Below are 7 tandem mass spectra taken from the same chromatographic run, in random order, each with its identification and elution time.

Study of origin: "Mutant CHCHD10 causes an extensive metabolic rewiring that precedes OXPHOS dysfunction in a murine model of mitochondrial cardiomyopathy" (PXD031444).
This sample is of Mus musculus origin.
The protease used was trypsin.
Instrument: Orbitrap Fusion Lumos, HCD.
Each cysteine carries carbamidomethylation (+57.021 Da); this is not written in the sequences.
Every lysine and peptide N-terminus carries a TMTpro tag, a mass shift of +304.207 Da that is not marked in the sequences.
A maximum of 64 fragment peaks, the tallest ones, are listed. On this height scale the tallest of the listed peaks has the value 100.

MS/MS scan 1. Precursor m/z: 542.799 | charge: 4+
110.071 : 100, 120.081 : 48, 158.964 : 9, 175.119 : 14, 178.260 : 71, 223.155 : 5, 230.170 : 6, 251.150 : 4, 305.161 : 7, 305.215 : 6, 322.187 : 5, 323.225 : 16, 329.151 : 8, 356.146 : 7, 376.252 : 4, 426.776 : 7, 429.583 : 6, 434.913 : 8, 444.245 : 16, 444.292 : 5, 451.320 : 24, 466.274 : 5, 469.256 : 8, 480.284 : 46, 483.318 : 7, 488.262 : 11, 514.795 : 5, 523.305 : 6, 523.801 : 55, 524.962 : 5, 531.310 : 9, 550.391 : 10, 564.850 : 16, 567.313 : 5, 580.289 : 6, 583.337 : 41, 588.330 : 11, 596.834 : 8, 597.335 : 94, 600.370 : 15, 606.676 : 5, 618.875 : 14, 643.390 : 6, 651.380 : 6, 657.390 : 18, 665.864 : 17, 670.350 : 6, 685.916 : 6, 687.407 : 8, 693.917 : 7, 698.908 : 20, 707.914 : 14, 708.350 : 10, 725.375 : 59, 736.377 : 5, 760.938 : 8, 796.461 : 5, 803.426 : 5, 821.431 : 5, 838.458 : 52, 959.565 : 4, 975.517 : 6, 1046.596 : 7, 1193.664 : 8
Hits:
1) RAQLADSFHLQQFFR | near certain
Interpreted peaks:
110.071 : 100 (imm H), 120.081 : 48 (imm F), 158.964 : 9 (unassigned), 175.119 : 14 (y1), 178.260 : 71 (unassigned), 223.155 : 5 (int HL-CO), 230.170 : 6 (unassigned), 251.150 : 4 (int HL), 305.161 : 7 (y2-NH3), 305.215 : 6 (intact tag), 322.187 : 5 (y2), 323.225 : 16 (unassigned), 329.151 : 8 (unassigned), 356.146 : 7 (unassigned), 376.252 : 4 (unassigned), 426.776 : 7 (unassigned), 429.583 : 6 (unassigned), 434.913 : 8 (unassigned), 444.245 : 16 (b9 3+), 444.292 : 5 (unassigned), 451.320 : 24 (unassigned), 466.274 : 5 (unassigned), 469.256 : 8 (y3), 480.284 : 46 (b6 2+), 483.318 : 7 (unassigned), 488.262 : 11 (y7 2+), 514.795 : 5 (b7-H2O 2+), 523.305 : 6 (unassigned), 523.801 : 55 (b7 2+), 524.962 : 5 (unassigned), 531.310 : 9 (unassigned), 550.391 : 10 (unassigned), 564.850 : 16 (unassigned), 567.313 : 5 (b12 3+), 580.289 : 6 (y4-NH3), 583.337 : 41 (unassigned), 588.330 : 11 (b8-H2O 2+), 596.834 : 8 (unassigned), 597.335 : 94 (b8 2+), 600.370 : 15 (unassigned), 606.676 : 5 (unassigned), 618.875 : 14 (unassigned), 643.390 : 6 (b3-NH3), 651.380 : 6 (unassigned), 657.390 : 18 (unassigned), 665.864 : 17 (b9 2+), 670.350 : 6 (unassigned), 685.916 : 6 (unassigned), 687.407 : 8 (unassigned), 693.917 : 7 (unassigned), 698.908 : 20 (unassigned), 707.914 : 14 (unassigned), 708.350 : 10 (y5-NH3), 725.375 : 59 (y5), 736.377 : 5 (unassigned), 760.938 : 8 (unassigned), 796.461 : 5 (unassigned), 803.426 : 5 (unassigned), 821.431 : 5 (y6-NH3), 838.458 : 52 (y6), 959.565 : 4 (b6), 975.517 : 6 (y7), 1046.596 : 7 (b7), 1193.664 : 8 (b8)
RT (min): 71.2

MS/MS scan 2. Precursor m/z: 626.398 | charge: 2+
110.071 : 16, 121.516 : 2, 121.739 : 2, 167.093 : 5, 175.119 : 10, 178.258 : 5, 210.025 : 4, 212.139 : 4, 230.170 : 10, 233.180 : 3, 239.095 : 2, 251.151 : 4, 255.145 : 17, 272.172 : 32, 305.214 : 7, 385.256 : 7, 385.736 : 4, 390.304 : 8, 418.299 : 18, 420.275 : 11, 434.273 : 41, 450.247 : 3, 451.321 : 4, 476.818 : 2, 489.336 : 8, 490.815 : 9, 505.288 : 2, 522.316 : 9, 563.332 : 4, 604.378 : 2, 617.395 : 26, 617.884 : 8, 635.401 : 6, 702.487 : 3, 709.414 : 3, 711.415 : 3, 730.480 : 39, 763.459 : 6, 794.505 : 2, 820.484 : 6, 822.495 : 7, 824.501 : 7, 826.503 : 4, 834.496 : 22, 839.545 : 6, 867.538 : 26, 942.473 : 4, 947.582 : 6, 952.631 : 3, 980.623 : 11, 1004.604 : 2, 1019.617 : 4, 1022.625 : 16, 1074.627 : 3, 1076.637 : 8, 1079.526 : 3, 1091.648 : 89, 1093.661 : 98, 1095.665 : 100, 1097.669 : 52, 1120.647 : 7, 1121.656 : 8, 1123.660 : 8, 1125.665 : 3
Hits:
1) LAQIHIPR | near certain
Interpreted peaks:
110.071 : 16 (imm H), 121.516 : 2 (unassigned), 121.739 : 2 (unassigned), 167.093 : 5 (unassigned), 175.119 : 10 (y1), 178.258 : 5 (unassigned), 210.025 : 4 (unassigned), 212.139 : 4 (unassigned), 230.170 : 10 (unassigned), 233.180 : 3 (unassigned), 239.095 : 2 (unassigned), 251.151 : 4 (unassigned), 255.145 : 17 (y2-NH3), 272.172 : 32 (y2), 305.214 : 7 (intact tag), 385.256 : 7 (y3), 385.736 : 4 (unassigned), 390.304 : 8 (a1), 418.299 : 18 (b1), 420.275 : 11 (unassigned), 434.273 : 41 (b5 2+), 450.247 : 3 (int AQIH), 451.321 : 4 (unassigned), 476.818 : 2 (unassigned), 489.336 : 8 (b2), 490.815 : 9 (b6 2+), 505.288 : 2 (y4-NH3), 522.316 : 9 (y4), 563.332 : 4 (unassigned), 604.378 : 2 (unassigned), 617.395 : 26 (b3), 617.884 : 8 (precursor-NH3 2+), 635.401 : 6 (y5), 702.487 : 3 (a4), 709.414 : 3 (unassigned), 711.415 : 3 (unassigned), 730.480 : 39 (b4), 763.459 : 6 (y6), 794.505 : 2 (unassigned), 820.484 : 6 (unassigned), 822.495 : 7 (unassigned), 824.501 : 7 (unassigned), 826.503 : 4 (unassigned), 834.496 : 22 (y7), 839.545 : 6 (a5), 867.538 : 26 (b5), 942.473 : 4 (unassigned), 947.582 : 6 (unassigned), 952.631 : 3 (a6), 980.623 : 11 (b6), 1004.604 : 2 (unassigned), 1019.617 : 4 (unassigned), 1022.625 : 16 (unassigned), 1074.627 : 3 (unassigned), 1076.637 : 8 (unassigned), 1079.526 : 3 (unassigned), 1091.648 : 89 (unassigned), 1093.661 : 98 (unassigned), 1095.665 : 100 (unassigned), 1097.669 : 52 (unassigned), 1120.647 : 7 (unassigned), 1121.656 : 8 (unassigned), 1123.660 : 8 (unassigned), 1125.665 : 3 (unassigned)
RT (min): 50.1

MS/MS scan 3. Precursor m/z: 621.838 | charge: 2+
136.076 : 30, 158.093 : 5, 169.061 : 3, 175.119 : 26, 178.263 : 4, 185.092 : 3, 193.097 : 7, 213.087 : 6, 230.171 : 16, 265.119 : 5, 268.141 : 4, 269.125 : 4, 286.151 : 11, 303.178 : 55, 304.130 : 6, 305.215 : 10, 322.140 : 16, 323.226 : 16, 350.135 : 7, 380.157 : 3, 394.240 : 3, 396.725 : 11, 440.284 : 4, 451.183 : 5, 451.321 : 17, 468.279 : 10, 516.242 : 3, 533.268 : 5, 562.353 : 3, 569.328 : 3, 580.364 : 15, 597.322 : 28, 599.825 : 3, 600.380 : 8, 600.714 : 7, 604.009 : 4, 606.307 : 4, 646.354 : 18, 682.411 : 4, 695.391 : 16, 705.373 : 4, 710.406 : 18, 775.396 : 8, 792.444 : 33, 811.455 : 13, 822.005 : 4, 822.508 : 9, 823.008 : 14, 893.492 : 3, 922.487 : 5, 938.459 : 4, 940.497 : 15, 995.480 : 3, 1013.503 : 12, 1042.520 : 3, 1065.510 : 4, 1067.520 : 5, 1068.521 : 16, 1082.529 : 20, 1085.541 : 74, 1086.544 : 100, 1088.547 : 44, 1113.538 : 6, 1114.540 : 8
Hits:
1) YEITEQR | near certain
Interpreted peaks:
136.076 : 30 (imm Y), 158.093 : 5 (y1-NH3), 169.061 : 3 (unassigned), 175.119 : 26 (y1), 178.263 : 4 (unassigned), 185.092 : 3 (unassigned), 193.097 : 7 (unassigned), 213.087 : 6 (unassigned), 230.171 : 16 (unassigned), 265.119 : 5 (unassigned), 268.141 : 4 (unassigned), 269.125 : 4 (unassigned), 286.151 : 11 (y2-NH3), 303.178 : 55 (y2), 304.130 : 6 (unassigned), 305.215 : 10 (intact tag), 322.140 : 16 (unassigned), 323.226 : 16 (unassigned), 350.135 : 7 (unassigned), 380.157 : 3 (unassigned), 394.240 : 3 (unassigned), 396.725 : 11 (unassigned), 440.284 : 4 (a1), 451.183 : 5 (unassigned), 451.321 : 17 (unassigned), 468.279 : 10 (b1), 516.242 : 3 (y4-NH3), 533.268 : 5 (y4), 562.353 : 3 (unassigned), 569.328 : 3 (a2), 580.364 : 15 (unassigned), 597.322 : 28 (b2), 599.825 : 3 (unassigned), 600.380 : 8 (unassigned), 600.714 : 7 (unassigned), 604.009 : 4 (unassigned), 606.307 : 4 (unassigned), 646.354 : 18 (y5), 682.411 : 4 (a3), 695.391 : 16 (unassigned), 705.373 : 4 (unassigned), 710.406 : 18 (b3), 775.396 : 8 (y6), 792.444 : 33 (unassigned), 811.455 : 13 (b4), 822.005 : 4 (unassigned), 822.508 : 9 (unassigned), 823.008 : 14 (unassigned), 893.492 : 3 (unassigned), 922.487 : 5 (b5-H2O), 938.459 : 4 (unassigned), 940.497 : 15 (b5), 995.480 : 3 (unassigned), 1013.503 : 12 (unassigned), 1042.520 : 3 (unassigned), 1065.510 : 4 (unassigned), 1067.520 : 5 (unassigned), 1068.521 : 16 (unassigned), 1082.529 : 20 (unassigned), 1085.541 : 74 (unassigned), 1086.544 : 100 (unassigned), 1088.547 : 44 (unassigned), 1113.538 : 6 (unassigned), 1114.540 : 8 (unassigned)
RT (min): 26.2

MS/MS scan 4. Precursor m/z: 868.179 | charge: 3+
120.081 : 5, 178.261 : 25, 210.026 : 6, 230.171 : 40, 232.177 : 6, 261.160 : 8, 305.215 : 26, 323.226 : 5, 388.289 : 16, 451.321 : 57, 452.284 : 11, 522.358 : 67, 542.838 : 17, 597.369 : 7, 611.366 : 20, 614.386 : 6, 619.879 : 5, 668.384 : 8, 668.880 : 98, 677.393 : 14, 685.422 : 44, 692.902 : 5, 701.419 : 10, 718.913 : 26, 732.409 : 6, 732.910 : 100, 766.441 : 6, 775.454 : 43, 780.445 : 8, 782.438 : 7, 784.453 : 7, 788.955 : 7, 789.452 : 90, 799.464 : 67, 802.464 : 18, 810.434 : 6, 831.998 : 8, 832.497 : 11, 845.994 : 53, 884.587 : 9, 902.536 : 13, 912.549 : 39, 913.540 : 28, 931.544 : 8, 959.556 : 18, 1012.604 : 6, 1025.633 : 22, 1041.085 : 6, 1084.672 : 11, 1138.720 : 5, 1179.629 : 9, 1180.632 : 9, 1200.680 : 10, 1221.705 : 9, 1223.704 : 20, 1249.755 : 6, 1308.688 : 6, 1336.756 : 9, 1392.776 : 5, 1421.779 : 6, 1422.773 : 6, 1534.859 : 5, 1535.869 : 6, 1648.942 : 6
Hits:
1) FKAEHDQLLLNYAK | near certain
Interpreted peaks:
120.081 : 5 (imm F), 178.261 : 25 (unassigned), 210.026 : 6 (unassigned), 230.171 : 40 (unassigned), 232.177 : 6 (unassigned), 261.160 : 8 (unassigned), 305.215 : 26 (intact tag), 323.226 : 5 (unassigned), 388.289 : 16 (unassigned), 451.321 : 57 (y1), 452.284 : 11 (b1), 522.358 : 67 (y2), 542.838 : 17 (b4 2+), 597.369 : 7 (unassigned), 611.366 : 20 (b5 2+), 614.386 : 6 (unassigned), 619.879 : 5 (unassigned), 668.384 : 8 (unassigned), 668.880 : 98 (b6 2+), 677.393 : 14 (unassigned), 685.422 : 44 (y3), 692.902 : 5 (unassigned), 701.419 : 10 (unassigned), 718.913 : 26 (unassigned), 732.409 : 6 (unassigned), 732.910 : 100 (b7 2+), 766.441 : 6 (unassigned), 775.454 : 43 (unassigned), 780.445 : 8 (b8-H2O 2+), 782.438 : 7 (y4-NH3), 784.453 : 7 (unassigned), 788.955 : 7 (unassigned), 789.452 : 90 (b8 2+), 799.464 : 67 (y4), 802.464 : 18 (unassigned), 810.434 : 6 (unassigned), 831.998 : 8 (unassigned), 832.497 : 11 (unassigned), 845.994 : 53 (b9 2+), 884.587 : 9 (b2), 902.536 : 13 (b10 2+), 912.549 : 39 (y5), 913.540 : 28 (unassigned), 931.544 : 8 (unassigned), 959.556 : 18 (b11 2+), 1012.604 : 6 (unassigned), 1025.633 : 22 (y6), 1041.085 : 6 (b12 2+), 1084.672 : 11 (b4), 1138.720 : 5 (y7), 1179.629 : 9 (unassigned), 1180.632 : 9 (unassigned), 1200.680 : 10 (unassigned), 1221.705 : 9 (unassigned), 1223.704 : 20 (unassigned), 1249.755 : 6 (y8-NH3), 1308.688 : 6 (unassigned), 1336.756 : 9 (b6), 1392.776 : 5 (unassigned), 1421.779 : 6 (unassigned), 1422.773 : 6 (unassigned), 1534.859 : 5 (unassigned), 1535.869 : 6 (unassigned), 1648.942 : 6 (unassigned)
RT (min): 60.8

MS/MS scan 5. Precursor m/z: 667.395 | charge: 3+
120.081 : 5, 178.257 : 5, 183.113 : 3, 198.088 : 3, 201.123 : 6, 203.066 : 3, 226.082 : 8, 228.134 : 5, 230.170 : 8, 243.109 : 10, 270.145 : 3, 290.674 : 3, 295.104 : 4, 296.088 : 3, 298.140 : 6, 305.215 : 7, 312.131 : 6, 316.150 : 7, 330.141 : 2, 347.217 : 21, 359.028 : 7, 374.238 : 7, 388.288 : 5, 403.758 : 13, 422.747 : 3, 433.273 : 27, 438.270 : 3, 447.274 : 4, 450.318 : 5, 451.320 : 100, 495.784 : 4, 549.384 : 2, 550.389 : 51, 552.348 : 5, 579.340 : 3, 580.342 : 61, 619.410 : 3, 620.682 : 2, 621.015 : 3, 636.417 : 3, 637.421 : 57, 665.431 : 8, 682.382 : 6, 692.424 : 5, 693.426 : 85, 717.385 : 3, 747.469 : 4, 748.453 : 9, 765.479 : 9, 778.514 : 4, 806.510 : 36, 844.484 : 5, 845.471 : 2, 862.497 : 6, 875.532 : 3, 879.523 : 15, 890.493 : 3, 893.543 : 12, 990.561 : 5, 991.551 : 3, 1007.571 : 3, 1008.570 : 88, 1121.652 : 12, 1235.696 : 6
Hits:
1) QFLLSDINQSVK | near certain
Interpreted peaks:
120.081 : 5 (imm F), 178.257 : 5 (unassigned), 183.113 : 3 (int LS-H2O), 198.088 : 3 (unassigned), 201.123 : 6 (int LS), 203.066 : 3 (int SD), 226.082 : 8 (unassigned), 228.134 : 5 (int IN), 230.170 : 8 (unassigned), 243.109 : 10 (int NQ), 270.145 : 3 (unassigned), 290.674 : 3 (unassigned), 295.104 : 4 (unassigned), 296.088 : 3 (unassigned), 298.140 : 6 (int LSD-H2O), 305.215 : 7 (intact tag), 312.131 : 6 (int NQS-H2O), 316.150 : 7 (int LSD), 330.141 : 2 (int NQS), 347.217 : 21 (unassigned), 359.028 : 7 (unassigned), 374.238 : 7 (y4-H2O 2+), 388.288 : 5 (unassigned), 403.758 : 13 (unassigned), 422.747 : 3 (unassigned), 433.273 : 27 (b1), 438.270 : 3 (unassigned), 447.274 : 4 (unassigned), 450.318 : 5 (unassigned), 451.320 : 100 (y1), 495.784 : 4 (unassigned), 549.384 : 2 (unassigned), 550.389 : 51 (y2), 552.348 : 5 (a2), 579.340 : 3 (unassigned), 580.342 : 61 (b2), 619.410 : 3 (y3-H2O), 620.682 : 2 (unassigned), 621.015 : 3 (unassigned), 636.417 : 3 (unassigned), 637.421 : 57 (y3), 665.431 : 8 (a3), 682.382 : 6 (unassigned), 692.424 : 5 (unassigned), 693.426 : 85 (b3), 717.385 : 3 (unassigned), 747.469 : 4 (y4-H2O), 748.453 : 9 (y4-NH3), 765.479 : 9 (y4), 778.514 : 4 (a4), 806.510 : 36 (b4), 844.484 : 5 (unassigned), 845.471 : 2 (unassigned), 862.497 : 6 (y5-NH3), 875.532 : 3 (b5-H2O), 879.523 : 15 (y5), 890.493 : 3 (unassigned), 893.543 : 12 (b5), 990.561 : 5 (b6-H2O), 991.551 : 3 (b6-NH3), 1007.571 : 3 (unassigned), 1008.570 : 88 (b6), 1121.652 : 12 (b7), 1235.696 : 6 (b8)
RT (min): 78.2

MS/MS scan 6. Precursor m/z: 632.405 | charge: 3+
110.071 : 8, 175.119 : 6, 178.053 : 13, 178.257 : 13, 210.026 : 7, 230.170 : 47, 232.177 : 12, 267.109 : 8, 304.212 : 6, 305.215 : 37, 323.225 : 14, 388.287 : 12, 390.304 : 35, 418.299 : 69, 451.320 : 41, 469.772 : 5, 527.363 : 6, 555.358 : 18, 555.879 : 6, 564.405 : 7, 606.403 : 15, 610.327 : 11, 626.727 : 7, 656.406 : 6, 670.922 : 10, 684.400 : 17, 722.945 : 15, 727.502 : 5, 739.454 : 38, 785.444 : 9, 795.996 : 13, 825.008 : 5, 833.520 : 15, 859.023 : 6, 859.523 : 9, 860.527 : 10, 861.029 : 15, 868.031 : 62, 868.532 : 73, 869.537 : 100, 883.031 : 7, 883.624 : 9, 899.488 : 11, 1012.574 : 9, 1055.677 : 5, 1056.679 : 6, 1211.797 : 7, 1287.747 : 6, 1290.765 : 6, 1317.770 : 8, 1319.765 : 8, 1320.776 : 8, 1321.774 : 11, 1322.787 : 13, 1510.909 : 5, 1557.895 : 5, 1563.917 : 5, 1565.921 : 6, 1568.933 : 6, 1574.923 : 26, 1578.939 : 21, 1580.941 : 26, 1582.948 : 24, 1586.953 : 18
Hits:
1) IHETNLKK | near certain
Interpreted peaks:
110.071 : 8 (imm H), 175.119 : 6 (unassigned), 178.053 : 13 (unassigned), 178.257 : 13 (unassigned), 210.026 : 7 (unassigned), 230.170 : 47 (unassigned), 232.177 : 12 (unassigned), 267.109 : 8 (unassigned), 304.212 : 6 (unassigned), 305.215 : 37 (intact tag), 323.225 : 14 (unassigned), 388.287 : 12 (unassigned), 390.304 : 35 (a1), 418.299 : 69 (b1), 451.320 : 41 (y1), 469.772 : 5 (unassigned), 527.363 : 6 (a2), 555.358 : 18 (b2), 555.879 : 6 (y4 2+), 564.405 : 7 (unassigned), 606.403 : 15 (y5 2+), 610.327 : 11 (unassigned), 626.727 : 7 (precursor-NH3 3+), 656.406 : 6 (a3), 670.922 : 10 (y6 2+), 684.400 : 17 (b3), 722.945 : 15 (b7 2+), 727.502 : 5 (unassigned), 739.454 : 38 (y7 2+), 785.444 : 9 (b4), 795.996 : 13 (unassigned), 825.008 : 5 (unassigned), 833.520 : 15 (unassigned), 859.023 : 6 (unassigned), 859.523 : 9 (unassigned), 860.527 : 10 (unassigned), 861.029 : 15 (unassigned), 868.031 : 62 (unassigned), 868.532 : 73 (unassigned), 869.537 : 100 (unassigned), 883.031 : 7 (unassigned), 883.624 : 9 (y2), 899.488 : 11 (b5), 1012.574 : 9 (b6), 1055.677 : 5 (unassigned), 1056.679 : 6 (unassigned), 1211.797 : 7 (y5), 1287.747 : 6 (unassigned), 1290.765 : 6 (unassigned), 1317.770 : 8 (unassigned), 1319.765 : 8 (unassigned), 1320.776 : 8 (unassigned), 1321.774 : 11 (unassigned), 1322.787 : 13 (unassigned), 1510.909 : 5 (unassigned), 1557.895 : 5 (unassigned), 1563.917 : 5 (unassigned), 1565.921 : 6 (unassigned), 1568.933 : 6 (unassigned), 1574.923 : 26 (unassigned), 1578.939 : 21 (unassigned), 1580.941 : 26 (unassigned), 1582.948 : 24 (unassigned), 1586.953 : 18 (unassigned)
RT (min): 29.1

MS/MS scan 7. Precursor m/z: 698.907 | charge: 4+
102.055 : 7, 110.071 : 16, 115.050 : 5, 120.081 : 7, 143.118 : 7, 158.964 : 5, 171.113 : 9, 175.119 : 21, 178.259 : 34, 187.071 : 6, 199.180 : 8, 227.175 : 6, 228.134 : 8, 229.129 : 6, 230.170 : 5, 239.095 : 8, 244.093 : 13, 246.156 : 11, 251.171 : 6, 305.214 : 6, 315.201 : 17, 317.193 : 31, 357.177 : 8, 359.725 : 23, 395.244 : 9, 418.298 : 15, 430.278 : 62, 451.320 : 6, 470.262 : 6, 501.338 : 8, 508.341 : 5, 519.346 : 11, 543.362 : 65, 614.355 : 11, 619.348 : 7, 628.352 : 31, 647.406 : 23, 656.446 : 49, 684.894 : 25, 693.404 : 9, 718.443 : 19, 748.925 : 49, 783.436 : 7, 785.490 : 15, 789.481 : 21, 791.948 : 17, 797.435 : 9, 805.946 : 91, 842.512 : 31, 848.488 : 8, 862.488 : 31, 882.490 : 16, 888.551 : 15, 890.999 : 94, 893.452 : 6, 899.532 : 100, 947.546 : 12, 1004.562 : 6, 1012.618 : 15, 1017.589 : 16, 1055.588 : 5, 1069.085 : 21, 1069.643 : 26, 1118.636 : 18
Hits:
1) LTQAAVETHLQNLGLGGELLLAAR | near certain
Interpreted peaks:
102.055 : 7 (imm E), 110.071 : 16 (imm H), 115.050 : 5 (int GG), 120.081 : 7 (unassigned), 143.118 : 7 (int AV-CO), 158.964 : 5 (unassigned), 171.113 : 9 (int AV), 175.119 : 21 (y1), 178.259 : 34 (unassigned), 187.071 : 6 (int GE), 199.180 : 8 (int LL-CO), 227.175 : 6 (int LL), 228.134 : 8 (int NL), 229.129 : 6 (y2-NH3), 230.170 : 5 (unassigned), 239.095 : 8 (unassigned), 244.093 : 13 (int GGE), 246.156 : 11 (y2), 251.171 : 6 (unassigned), 305.214 : 6 (intact tag), 315.201 : 17 (unassigned), 317.193 : 31 (y3), 357.177 : 8 (int LGGE), 359.725 : 23 (unassigned), 395.244 : 9 (unassigned), 418.298 : 15 (b1), 430.278 : 62 (y4), 451.320 : 6 (unassigned), 470.262 : 6 (unassigned), 501.338 : 8 (b2-H2O), 508.341 : 5 (unassigned), 519.346 : 11 (b2), 543.362 : 65 (y5), 614.355 : 11 (unassigned), 619.348 : 7 (b9-H2O 2+), 628.352 : 31 (b9 2+), 647.406 : 23 (b3), 656.446 : 49 (y6), 684.894 : 25 (b10 2+), 693.404 : 9 (unassigned), 718.443 : 19 (b4), 748.925 : 49 (b11 2+), 783.436 : 7 (unassigned), 785.490 : 15 (y7), 789.481 : 21 (b5), 791.948 : 17 (unassigned), 797.435 : 9 (b12-NH3 2+), 805.946 : 91 (b12 2+), 842.512 : 31 (y8), 848.488 : 8 (unassigned), 862.488 : 31 (b13 2+), 882.490 : 16 (unassigned), 888.551 : 15 (b6), 890.999 : 94 (b14 2+), 893.452 : 6 (unassigned), 899.532 : 100 (y9), 947.546 : 12 (b15 2+), 1004.562 : 6 (b17 2+), 1012.618 : 15 (y10), 1017.589 : 16 (b7), 1055.588 : 5 (unassigned), 1069.085 : 21 (b18 2+), 1069.643 : 26 (y11), 1118.636 : 18 (b8)
RT (min): 99.9